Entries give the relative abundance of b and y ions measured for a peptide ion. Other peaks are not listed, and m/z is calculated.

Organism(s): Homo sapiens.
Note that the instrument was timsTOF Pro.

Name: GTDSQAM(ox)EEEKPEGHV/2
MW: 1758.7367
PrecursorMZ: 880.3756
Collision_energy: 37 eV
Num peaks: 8
489.194 100 b5
538.262 38 y5
560.231 51 b6
666.357 48 y6
795.400 24 y7
1053.485 42 y9
1094.394 61 b10
1271.557 50 y11

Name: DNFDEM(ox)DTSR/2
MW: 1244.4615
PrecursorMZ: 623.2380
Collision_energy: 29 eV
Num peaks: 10
230.077 30 b2
363.199 79 y3
377.146 49 b3
478.226 53 y4
492.173 44 b4
621.215 59 b5
625.261 70 y5
754.304 100 y6
869.331 64 y7
1016.399 47 y8

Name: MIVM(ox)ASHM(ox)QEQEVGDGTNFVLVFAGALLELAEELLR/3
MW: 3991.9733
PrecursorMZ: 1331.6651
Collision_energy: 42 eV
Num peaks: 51
288.203 26 y2
401.287 39 y3
491.236 6 b4
530.330 60 y4
562.273 20 b5
649.305 20 b6
659.372 100 y5
724.304 18 b12(2+)
730.409 81 y6
772.938 38 y14(2+)
773.839 19 b13(2+)
786.364 8 b7
802.349 16 b14(2+)
822.472 3 y15(2+)
843.493 73 y7
859.863 22 b15(2+)
879.014 16 y16(2+)
888.373 24 b16(2+)
928.548 31 y17(2+)
938.897 23 b17(2+)
972.536 99 y8
995.919 28 b18(2+)
1002.082 14 y18(2+)
1059.104 15 y19(2+)
1061.458 12 b9
1069.453 13 b19(2+)
1085.620 52 y9
1118.987 66 b20(2+)
1138.138 27 y21(2+)
1175.529 19 b21(2+)
1190.500 12 b10
1198.704 14 y10
1224.163 18 y23(2+)
1225.063 28 b22(2+)
1269.741 39 y11
1298.598 24 b23(2+)
1318.559 3 b11
1326.763 41 y12
1334.116 28 b24(2+)
1338.218 15 y25(2+)
1362.627 31 b25(2+)
1397.800 12 y13
1398.146 15 b26(2+)
1447.601 24 b12
1454.688 21 b27(2+)
1511.230 9 b28(2+)
1544.868 6 y14
1546.670 10 b13
1575.751 23 b29(2+)
1632.293 18 b30(2+)
1643.937 18 y15

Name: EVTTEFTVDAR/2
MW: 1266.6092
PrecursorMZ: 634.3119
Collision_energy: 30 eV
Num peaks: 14
229.118 55 b2
246.156 41 y2
330.166 33 b3
361.183 46 y3
460.251 30 y4
560.256 54 b5
561.299 100 y5
708.367 45 y6
808.372 30 b7
837.410 52 y7
907.441 14 b8
938.458 27 y8
1022.468 37 b9
1039.505 22 y9

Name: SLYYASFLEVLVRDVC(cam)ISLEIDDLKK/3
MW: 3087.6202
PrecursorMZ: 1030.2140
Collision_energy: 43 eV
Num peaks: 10
364.187 66 b3
716.889 66 y12(2+)
945.472 43 b8
1060.589 34 y9
1072.585 52 y18(2+)
1129.127 47 y19(2+)
1202.661 56 y20(2+)
1246.177 100 y21(2+)
1281.696 60 y22(2+)
1286.667 23 b11

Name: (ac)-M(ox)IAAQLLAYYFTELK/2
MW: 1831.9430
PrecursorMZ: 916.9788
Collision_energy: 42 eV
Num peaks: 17
303.137 62 b2
374.174 100 b3
389.239 36 y3
445.212 77 b4
490.287 68 y4
573.270 30 b5
637.356 27 y5
686.354 17 b6
799.438 8 b7
800.419 44 y6
870.475 40 b8
963.482 26 y7
1033.539 18 b9
1034.519 16 y8
1147.603 35 y9
1260.688 16 y10
1388.746 18 y11

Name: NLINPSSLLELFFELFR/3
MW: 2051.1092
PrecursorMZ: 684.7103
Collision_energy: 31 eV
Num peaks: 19
322.187 62 y2
341.218 50 b3
429.729 56 y6(2+)
435.271 49 y3
455.261 37 b4
486.271 53 y7(2+)
564.314 64 y4
639.346 31 b6
711.382 100 y5
726.378 41 b7
799.435 73 y13(2+)
839.462 38 b8
858.451 74 y6
952.546 33 b9
971.535 52 y7
1081.589 67 b10
1100.578 28 y8
1194.673 30 b11
1213.662 58 y9

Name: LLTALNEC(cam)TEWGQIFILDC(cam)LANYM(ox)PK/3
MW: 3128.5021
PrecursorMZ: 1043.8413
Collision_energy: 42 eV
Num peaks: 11
328.223 92 b3
391.201 66 y3
554.264 62 y4
564.247 70 y9(2+)
626.387 93 b6
677.331 100 y11(2+)
739.344 66 y6
750.865 96 y12(2+)
852.428 53 y7
1240.570 31 y10
1516.710 8 b13

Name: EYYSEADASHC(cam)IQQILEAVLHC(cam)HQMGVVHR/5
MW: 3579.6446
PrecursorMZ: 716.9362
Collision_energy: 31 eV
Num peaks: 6
456.177 57 b3
687.338 10 y11(2+)
698.377 72 y6
772.390 100 y13(2+)
836.912 91 y14(2+)
841.841 99 b14(2+)

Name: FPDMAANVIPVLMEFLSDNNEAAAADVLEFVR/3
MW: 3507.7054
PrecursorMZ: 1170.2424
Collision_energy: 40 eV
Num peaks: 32
274.187 25 y2
360.155 17 b3
421.256 66 y3
491.196 16 b4
550.298 56 y4
562.233 15 b5
633.270 23 b6
663.382 25 y5
702.859 31 y13(2+)
747.313 23 b7
759.881 20 y14(2+)
762.451 18 y6
817.394 3 y15(2+)
846.381 35 b8
860.910 36 y16(2+)
877.478 42 y7
917.453 12 y17(2+)
948.515 33 y8
959.466 100 b9
990.987 14 y18(2+)
1019.552 27 y9
1056.518 15 b10
1090.589 22 y10
1121.028 8 y20(2+)
1155.587 17 b11
1161.626 20 y11
1268.671 29 b12
1275.631 32 y23(2+)
1290.669 10 y12
1404.712 17 y13
1528.754 9 b14
1633.782 11 y15

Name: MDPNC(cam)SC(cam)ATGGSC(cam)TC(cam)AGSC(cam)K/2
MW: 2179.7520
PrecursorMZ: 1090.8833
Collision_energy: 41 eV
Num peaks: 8
522.234 100 y5
618.201 75 b5
783.312 71 y7
865.264 46 b7
936.301 31 b8
1087.396 25 y10
1094.370 57 b10
1238.423 37 b12

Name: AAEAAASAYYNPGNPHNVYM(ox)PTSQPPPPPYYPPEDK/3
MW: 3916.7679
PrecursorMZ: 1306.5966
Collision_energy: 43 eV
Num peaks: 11
485.235 39 b6
585.288 80 y5
698.843 91 y12(2+)
748.351 32 y6
762.872 100 y13(2+)
905.438 79 y16(2+)
969.431 33 b10
1008.467 44 y8
1083.474 32 b11
1396.678 61 y12
1475.179 78 y26(2+)

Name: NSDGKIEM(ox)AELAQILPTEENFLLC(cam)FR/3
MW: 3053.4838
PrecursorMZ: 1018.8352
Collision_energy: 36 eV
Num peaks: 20
322.187 64 y2
595.302 42 y4
615.310 38 b6
638.298 100 b12(2+)
702.327 67 b13(2+)
713.345 39 y11(2+)
758.869 64 b14(2+)
769.887 5 y12(2+)
815.411 55 b15(2+)
855.455 23 y6
925.977 6 y15(2+)
962.425 25 b9
969.497 35 y7
978.983 55 b18(2+)
1043.504 62 b19(2+)
1100.526 47 b20(2+)
1204.551 46 b11
1227.583 32 y9
1403.647 15 b13
1425.683 33 y11

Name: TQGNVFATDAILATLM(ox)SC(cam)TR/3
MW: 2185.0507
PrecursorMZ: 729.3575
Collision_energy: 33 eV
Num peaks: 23
230.114 25 b2
401.178 27 b4
436.197 48 y3
442.702 50 y7(2+)
478.220 65 y8(2+)
500.246 25 b5
523.229 64 y4
534.762 100 y9(2+)
591.305 44 y10(2+)
647.315 40 b6
670.265 61 y5
718.352 68 b7
734.860 18 y13(2+)
783.349 24 y6
884.396 35 y7
893.447 4 y16(2+)
934.427 33 b9
950.469 30 y17(2+)
955.434 21 y8
1005.464 22 b10
1068.518 30 y9
1118.548 45 b11
1252.639 33 y11